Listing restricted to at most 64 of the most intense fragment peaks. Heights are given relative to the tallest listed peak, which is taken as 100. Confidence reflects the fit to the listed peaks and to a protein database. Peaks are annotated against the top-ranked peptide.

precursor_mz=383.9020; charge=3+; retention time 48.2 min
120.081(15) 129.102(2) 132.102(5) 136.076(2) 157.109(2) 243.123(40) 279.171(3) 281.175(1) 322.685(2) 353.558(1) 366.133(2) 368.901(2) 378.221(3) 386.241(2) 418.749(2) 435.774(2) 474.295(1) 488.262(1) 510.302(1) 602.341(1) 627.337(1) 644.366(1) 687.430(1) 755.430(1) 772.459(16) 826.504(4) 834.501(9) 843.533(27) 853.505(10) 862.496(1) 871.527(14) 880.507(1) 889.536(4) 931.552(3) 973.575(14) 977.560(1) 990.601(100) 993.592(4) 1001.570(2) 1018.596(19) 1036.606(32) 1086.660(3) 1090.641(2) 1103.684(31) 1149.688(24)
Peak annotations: 132.10 (y1); 279.17 (y2); 993.59 (y8); 488.26 (b4); 644.37 (b5); 322.69 (b5++); 772.46 (b6); 871.53 (b7); 1018.60 (b8); 627.34 (b5-NH3); 755.43 (b6-NH3); 1001.57 (b8-NH3); 843.53 (a7); 990.60 (a8); 1149.69 (parent); 120.08 (imm(F)); 136.08 (imm(Y))
Match: RPAYRKVFL (near certain)
Modifications: none; Elemental formula: C55H88N16O11; Calculated mass: 1148.6818 Da; Precursor mass error: +2.0 ppm; Explained intensity: 57%; Cleavages seen: 6 of 8; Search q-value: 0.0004; Source protein: Sterol regulatory element-binding protein 2 (SREBF2, Q12772); Residues: 1026-1034; Order not fixed by the main ion series: P2-Y4

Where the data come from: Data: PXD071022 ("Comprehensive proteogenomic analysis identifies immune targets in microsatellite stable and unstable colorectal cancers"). Sample organism: Homo sapiens. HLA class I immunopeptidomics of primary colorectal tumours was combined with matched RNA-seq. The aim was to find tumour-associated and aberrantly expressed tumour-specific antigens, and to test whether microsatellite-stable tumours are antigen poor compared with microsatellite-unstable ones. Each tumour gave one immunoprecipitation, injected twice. The sample: material: primary tumor tissue (colon); clinical group: colorectal adenocarcinoma; extract: HLA class I peptides (W6/32 immunoprecipitation). Protease: none. Instrument: Orbitrap Ascend.